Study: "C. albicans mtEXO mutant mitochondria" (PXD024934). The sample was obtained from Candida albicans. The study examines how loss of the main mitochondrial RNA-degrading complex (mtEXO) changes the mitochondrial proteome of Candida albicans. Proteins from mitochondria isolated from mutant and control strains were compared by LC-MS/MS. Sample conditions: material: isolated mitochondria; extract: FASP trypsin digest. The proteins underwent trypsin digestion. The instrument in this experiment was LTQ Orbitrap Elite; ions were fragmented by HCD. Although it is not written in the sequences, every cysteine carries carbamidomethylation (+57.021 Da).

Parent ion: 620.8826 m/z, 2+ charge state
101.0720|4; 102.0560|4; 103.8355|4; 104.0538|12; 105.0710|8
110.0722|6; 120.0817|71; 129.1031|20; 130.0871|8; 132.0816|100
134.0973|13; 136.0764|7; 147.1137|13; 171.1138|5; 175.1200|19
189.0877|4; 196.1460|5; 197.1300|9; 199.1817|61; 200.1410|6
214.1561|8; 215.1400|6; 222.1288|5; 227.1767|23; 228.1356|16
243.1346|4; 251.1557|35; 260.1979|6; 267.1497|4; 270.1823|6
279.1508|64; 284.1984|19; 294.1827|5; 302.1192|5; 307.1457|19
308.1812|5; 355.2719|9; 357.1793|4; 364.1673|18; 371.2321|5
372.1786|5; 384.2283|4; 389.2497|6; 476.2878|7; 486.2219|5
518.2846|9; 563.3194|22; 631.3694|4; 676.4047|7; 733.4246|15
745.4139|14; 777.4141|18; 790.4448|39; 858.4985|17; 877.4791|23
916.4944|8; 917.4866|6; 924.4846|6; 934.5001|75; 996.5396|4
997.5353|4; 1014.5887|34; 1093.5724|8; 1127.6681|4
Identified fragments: 147.1137 y1; 260.1979 y2; 518.2846 y4; 631.3694 y5; 745.4139 y6; 858.4985 y7; 1014.5887 y9; 1127.6681 y10; 227.1767 b2; 284.1984 b3; 129.1031 y1-H2O; 130.0871 y1-NH3; 371.2321 y3-H2O; 199.1817 a2; 270.1823 int(LGV); 357.1793 int(NIE); 372.1786 int(IEE); 384.2283 int(GVIN); 486.2219 int(NIEE); 102.0560 imm. E
Interpretation: LLGVINIEELK - almost certain
Matched intensity: 27%
Cleavages seen: 9 of 10
Protein: CBS domain-containing protein (CAALFM_C207080CA, Q59Z37)
Location: 60-70
Species: Candida albicans
Measured neutral mass: 1239.751 Da